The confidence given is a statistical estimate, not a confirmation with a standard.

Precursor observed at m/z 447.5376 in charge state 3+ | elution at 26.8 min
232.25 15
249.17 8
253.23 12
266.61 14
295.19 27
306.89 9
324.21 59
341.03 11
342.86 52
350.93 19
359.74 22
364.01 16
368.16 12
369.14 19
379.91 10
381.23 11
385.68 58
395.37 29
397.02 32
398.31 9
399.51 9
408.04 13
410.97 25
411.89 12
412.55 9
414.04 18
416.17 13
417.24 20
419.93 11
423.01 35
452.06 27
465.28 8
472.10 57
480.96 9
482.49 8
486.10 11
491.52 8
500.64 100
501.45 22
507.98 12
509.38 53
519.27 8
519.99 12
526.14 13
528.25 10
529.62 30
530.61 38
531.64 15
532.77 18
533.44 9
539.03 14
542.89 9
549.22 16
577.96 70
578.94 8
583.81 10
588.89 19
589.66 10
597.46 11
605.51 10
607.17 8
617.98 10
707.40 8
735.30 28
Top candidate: WHQGNEH[Carbamidomethyl]YGR
Estimated probability: 50%
Close rivals: [Carbamidomethyl]-WHQGNEHYGR (15%); WH[Carbamidomethyl]QGNEHYGR (5%)
The site of the modification is ambiguous.
Assigned peaks under the best match: {"y9++": 577.96, "b2+": 324.21, "y9+++": 385.68, "y8++ or b4+": 509.38, "y3+": 395.37, "y5++": 359.74, "y2+": 232.25, "b9++": 583.81}

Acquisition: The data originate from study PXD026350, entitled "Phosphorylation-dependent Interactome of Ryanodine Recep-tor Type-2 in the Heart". Biological source: Mus musculus. The peptides result from digestion with trypsin. MS instrument: LTQ Orbitrap Discovery | fragmentation: CID. Fragment m/z values are accurate only to about 0.5.